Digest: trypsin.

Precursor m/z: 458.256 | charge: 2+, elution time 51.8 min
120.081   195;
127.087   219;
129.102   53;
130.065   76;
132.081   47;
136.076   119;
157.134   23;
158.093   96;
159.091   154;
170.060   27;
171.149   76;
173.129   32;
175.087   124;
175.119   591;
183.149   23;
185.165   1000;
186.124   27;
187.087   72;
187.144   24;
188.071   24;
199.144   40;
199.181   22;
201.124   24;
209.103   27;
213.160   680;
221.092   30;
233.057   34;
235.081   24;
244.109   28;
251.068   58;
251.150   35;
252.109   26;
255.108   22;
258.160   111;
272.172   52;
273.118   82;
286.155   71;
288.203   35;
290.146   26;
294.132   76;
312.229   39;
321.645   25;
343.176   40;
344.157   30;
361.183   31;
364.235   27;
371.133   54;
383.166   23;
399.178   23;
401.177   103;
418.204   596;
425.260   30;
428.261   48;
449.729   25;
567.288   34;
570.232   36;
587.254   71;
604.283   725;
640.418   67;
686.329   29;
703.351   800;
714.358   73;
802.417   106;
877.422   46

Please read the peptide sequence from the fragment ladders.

The precursor at m/z 458.256, charge 2+, has a neutral mass of 914.497 Da.

y ions, from the C-terminus, starting at water plus a proton (19.018):
y1 175.119: +156.101 = R
y2 290.146: +115.027 = D
y3 361.183: +71.037 = A
y4 418.204: +57.021 = G
y5 604.283: +186.079 = W
y6 703.351: +99.068 = V
y7 802.417: +99.066 = V
Final y -> MH+: 113.09 = L/I

b series | from N-terminus | start H+ (1.007):
b2 213.160: +212.153 = perhaps L/I + V (order unknown)
b3 312.229: +99.069 = V

LVVWGADR is the matched peptide, and its calculated mass is 914.497 Da. Telling L from I takes more than these masses.

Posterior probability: 0.99
Peak annotations:
mz,ion
158.09,y1-NH3
159.09,imm. W
171.15,int. VV-CO
175.12,y1
185.17,a2
199.14,int. VV
213.16,b2
244.11,int. WG
258.16,int. VW-CO
273.12,y2-NH3
286.16,int. VW
290.15,y2
294.13,y5-NH3²⁺
312.23,b3
343.18,y3-H2O
344.16,y3-NH3
361.18,y3
401.18,y4-NH3
418.20,y4
587.25,y5-NH3
604.28,y5
686.33,y6-NH3
703.35,y6
802.42,y7